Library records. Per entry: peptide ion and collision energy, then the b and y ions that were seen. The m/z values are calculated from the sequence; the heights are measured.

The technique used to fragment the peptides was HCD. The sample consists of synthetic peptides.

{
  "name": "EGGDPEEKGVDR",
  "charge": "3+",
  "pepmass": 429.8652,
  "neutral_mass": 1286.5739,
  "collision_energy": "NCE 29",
  "peaks": [[175.119,120,"y1"],[287.669,30,"y5++"],[290.146,30,"y2"],[352.190,30,"y6++"],[389.214,20,"y3"],[416.712,60,"y7++"],[446.236,180,"y4"],[465.238,999,"y8++"],[522.751,50,"y9++"],[551.262,70,"y10++"],[574.331,60,"y5"],[579.773,80,"y11++"],[703.373,110,"y6"],[832.416,50,"y7"]]
}

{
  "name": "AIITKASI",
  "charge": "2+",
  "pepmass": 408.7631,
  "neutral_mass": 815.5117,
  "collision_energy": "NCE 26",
  "peaks": [[132.102,30,"y1"],[185.128,350,"b2"],[219.134,20,"y2"],[298.213,20,"b3"],[316.703,100,"y6++"],[373.245,20,"y7++"],[418.266,160,"y4"],[519.314,460,"y5"],[632.398,999,"y6"],[685.424,20,"b7"],[745.482,10,"y7"]]
}

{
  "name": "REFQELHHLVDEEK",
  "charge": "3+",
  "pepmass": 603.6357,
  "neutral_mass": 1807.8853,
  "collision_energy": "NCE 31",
  "peaks": [[147.113,679,"y1"],[276.155,539,"y2"],[281.143,40,"b4++"],[286.151,40,"b2"],[345.664,40,"b5++"],[405.198,190,"y3"],[433.219,40,"b3"],[435.222,629,"y7++"],[470.735,330,"b7++"],[503.751,240,"y8++"],[520.225,210,"y4"],[539.265,979,"b8++"],[560.293,190,"y9++"],[561.278,150,"b4"],[595.807,699,"b9++"],[619.293,400,"y5"],[645.341,320,"b10++"],[690.321,689,"b5"],[702.855,999,"b11++"],[732.377,569,"y6"],[762.378,30,"y12++"],[767.376,829,"b12++"],[803.405,619,"b6"],[826.899,40,"y13++"],[831.897,340,"b13++"],[869.436,529,"y7"],[940.464,979,"b7"],[1006.495,80,"y8"],[1077.522,70,"b8"]]
}

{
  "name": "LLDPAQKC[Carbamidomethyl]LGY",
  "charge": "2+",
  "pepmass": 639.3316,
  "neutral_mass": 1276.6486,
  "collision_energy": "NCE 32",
  "peaks": [[182.081,999,"y1"],[227.175,559,"b2"],[239.103,420,"y2"],[342.202,490,"b3"],[352.187,30,"y3"],[468.734,649,"y8++"],[512.217,80,"y4"],[526.247,60,"y9++"],[638.351,80,"b6"],[640.312,460,"y5"],[768.371,280,"y6"],[839.408,260,"y7"],[926.476,130,"b8"],[936.461,909,"y8"],[1051.488,320,"y9"],[1096.582,60,"b10"]]
}

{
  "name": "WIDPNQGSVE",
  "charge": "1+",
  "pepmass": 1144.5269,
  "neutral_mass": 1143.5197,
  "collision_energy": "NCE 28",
  "peaks": [[247.129,10,"y2"],[300.171,20,"b2"],[391.182,10,"y4"],[415.198,100,"b3"],[519.241,150,"y5"],[626.293,90,"b5"],[633.284,70,"y6"],[730.337,999,"y7"],[754.352,230,"b6"],[811.373,110,"b7"],[845.364,270,"y8"],[898.405,120,"b8"],[997.474,130,"b9"]]
}

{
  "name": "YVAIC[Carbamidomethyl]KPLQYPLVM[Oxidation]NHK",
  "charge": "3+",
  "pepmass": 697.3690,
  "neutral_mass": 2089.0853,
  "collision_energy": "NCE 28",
  "peaks": [[147.113,70,"y1"],[263.139,639,"b2"],[284.172,40,"y2"],[334.176,360,"b3"],[398.215,30,"y3"],[427.731,330,"y7++"],[447.260,50,"b4"],[473.265,30,"b8++"],[509.263,100,"y8++"],[537.294,30,"b9++"],[545.250,90,"y4"],[607.291,30,"b5"],[629.834,20,"y10++"],[644.318,150,"y5"],[667.352,20,"b11++"],[678.361,90,"y11++"],[735.386,20,"b6"],[742.408,120,"y12++"],[757.403,90,"y6"],[822.423,240,"y13++"],[854.455,749,"y7"],[878.966,180,"y14++"],[914.484,999,"y15++"],[945.523,30,"b8"],[964.018,60,"y16++"],[1017.519,190,"y8"],[1073.581,90,"b9"],[1145.577,30,"y9"],[1236.645,40,"b10"],[1258.661,20,"y10"],[1355.714,330,"y11"]]
}

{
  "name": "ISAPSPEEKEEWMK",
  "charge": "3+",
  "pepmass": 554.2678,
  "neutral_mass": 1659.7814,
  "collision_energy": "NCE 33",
  "peaks": [[147.113,210,"y1"],[201.123,250,"b2"],[272.160,10,"b3"],[278.153,130,"y2"],[464.233,150,"y3"],[490.231,20,"y7++"],[603.279,999,"y9++"],[646.795,310,"y10++"],[695.321,709,"y11++"],[722.318,90,"y5"],[730.840,260,"y12++"],[774.356,220,"y13++"],[850.413,70,"y6"],[979.455,70,"y7"],[1108.498,40,"y8"],[1205.551,220,"y9"],[1292.583,80,"y10"],[1389.635,30,"y11"]]
}

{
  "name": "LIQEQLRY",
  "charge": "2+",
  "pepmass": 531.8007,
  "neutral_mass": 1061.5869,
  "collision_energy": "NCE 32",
  "peaks": [[182.081,30,"y1"],[227.175,110,"b2"],[338.182,100,"y2"],[355.234,30,"b3"],[418.717,20,"y6++"],[451.266,80,"y3"],[475.259,10,"y7++"],[579.325,160,"y4"],[708.367,360,"y5"],[836.426,999,"y6"],[949.510,100,"y7"]]
}

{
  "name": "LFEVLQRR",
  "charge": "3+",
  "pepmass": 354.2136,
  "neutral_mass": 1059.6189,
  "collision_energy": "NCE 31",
  "peaks": [[175.119,170,"y1"],[261.160,20,"b2"],[286.685,40,"y4++"],[331.220,20,"y2"],[336.219,260,"y5++"],[400.741,639,"y6++"],[459.279,20,"y3"],[474.275,999,"y7++"],[572.363,40,"y4"],[671.431,30,"y5"],[800.474,10,"y6"]]
}